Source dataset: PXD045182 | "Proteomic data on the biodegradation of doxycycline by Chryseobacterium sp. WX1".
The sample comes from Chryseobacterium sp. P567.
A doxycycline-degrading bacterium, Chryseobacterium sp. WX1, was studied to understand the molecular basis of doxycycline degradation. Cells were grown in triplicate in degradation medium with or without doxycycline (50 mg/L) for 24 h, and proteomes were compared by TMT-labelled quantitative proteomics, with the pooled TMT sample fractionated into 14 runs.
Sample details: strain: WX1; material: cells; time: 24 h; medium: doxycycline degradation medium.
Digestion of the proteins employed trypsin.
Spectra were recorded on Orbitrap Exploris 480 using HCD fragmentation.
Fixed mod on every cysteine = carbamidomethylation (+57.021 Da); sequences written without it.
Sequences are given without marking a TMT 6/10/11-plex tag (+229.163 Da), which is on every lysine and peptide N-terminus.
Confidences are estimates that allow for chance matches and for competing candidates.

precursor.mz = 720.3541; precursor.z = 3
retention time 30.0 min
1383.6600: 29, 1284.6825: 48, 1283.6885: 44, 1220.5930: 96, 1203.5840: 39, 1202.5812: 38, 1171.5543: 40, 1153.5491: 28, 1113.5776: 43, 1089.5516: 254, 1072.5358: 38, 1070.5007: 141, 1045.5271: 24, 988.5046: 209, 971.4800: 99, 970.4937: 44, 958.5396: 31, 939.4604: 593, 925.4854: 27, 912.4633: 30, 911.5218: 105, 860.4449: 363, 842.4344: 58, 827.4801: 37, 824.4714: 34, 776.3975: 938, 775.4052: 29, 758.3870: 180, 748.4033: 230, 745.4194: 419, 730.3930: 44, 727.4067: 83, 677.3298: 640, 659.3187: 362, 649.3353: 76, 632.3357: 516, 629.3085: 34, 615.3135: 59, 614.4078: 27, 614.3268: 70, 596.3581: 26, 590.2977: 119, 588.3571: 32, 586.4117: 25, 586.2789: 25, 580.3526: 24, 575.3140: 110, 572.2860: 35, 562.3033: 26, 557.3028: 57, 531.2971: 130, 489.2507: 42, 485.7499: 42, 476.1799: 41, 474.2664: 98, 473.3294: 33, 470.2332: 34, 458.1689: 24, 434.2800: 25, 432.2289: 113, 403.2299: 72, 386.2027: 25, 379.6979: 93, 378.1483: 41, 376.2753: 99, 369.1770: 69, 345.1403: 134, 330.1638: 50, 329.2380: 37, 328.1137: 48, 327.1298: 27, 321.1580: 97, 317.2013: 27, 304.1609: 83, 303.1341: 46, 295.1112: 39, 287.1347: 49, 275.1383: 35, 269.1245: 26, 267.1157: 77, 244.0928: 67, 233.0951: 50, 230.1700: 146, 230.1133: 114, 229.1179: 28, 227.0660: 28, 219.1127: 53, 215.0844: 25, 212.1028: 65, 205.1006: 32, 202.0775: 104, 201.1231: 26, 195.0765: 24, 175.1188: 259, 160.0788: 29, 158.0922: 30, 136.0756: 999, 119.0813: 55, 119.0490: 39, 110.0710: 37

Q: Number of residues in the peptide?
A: Length: 18 residues.

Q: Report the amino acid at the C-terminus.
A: R = arginine.

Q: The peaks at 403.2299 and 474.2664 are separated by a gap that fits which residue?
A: The residue mass of alanine (A) is 71.0371, which matches the gap of 71.0365.

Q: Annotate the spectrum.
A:
- y1, 175.1188
- y2, 304.1609
- y3, 403.2299
- y4, 474.2664
- y5, 575.3140
- y6, 632.3357
- y7, 745.4194
- y8, 860.4449
- y9, 988.5046
- y10, 1089.5516
- y11, 1220.5930
- y12, 1383.6600
- b1, 317.2013
- b2, 432.2289
- b3, 489.2507
- b4, 590.2977
- b5, 677.3298
- b6, 776.3975
- b7, 939.4604
- b8, 1070.5007
- b9, 1171.5543
- y1-NH3, 158.0922
- y2-NH3, 287.1347
- y3-NH3, 386.2027
- y5-H2O, 557.3028
- y6-H2O, 614.3268
- y6-NH3, 615.3135
- y7-H2O, 727.4067
- y8-H2O, 842.4344
- y9-H2O, 970.4937
- y9-NH3, 971.4800
- y9-H2O^2, 485.7499
- y11-H2O, 1202.5812
- b4-H2O, 572.2860
- b5-H2O, 659.3187
- b6-H2O, 758.3870
- a4, 562.3033
- a5, 649.3353
- a6, 748.4033
- int. DL-CO, 201.1231
- int. MT-CO, 205.1006
- int. TQ-H2O, 212.1028
- int. MT-H2O, 215.0844
- int. DL, 229.1179
- int. TQ, 230.1133
- int. MT, 233.0951
- int. QD, 244.0928
- int. YM-CO, 267.1157
- int. YM, 295.1112
- int. TQD-H2O, 327.1298
- int. TQD, 345.1403
- int. MTQD, 476.1799
- imm Y, 136.0756
- cleaved tag, 230.1700
- y11-H2O+i, 1203.5840

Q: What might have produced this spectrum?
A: SDGTSVYMTQDLGTAVER
Conf.: very strong

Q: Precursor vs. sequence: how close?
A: Compared with the calculated m/z (720.3544), the error amounts to -0.5 ppm.

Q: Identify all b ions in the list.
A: b1, b2, b3, b4, b5, b6, b7, b8 and b9.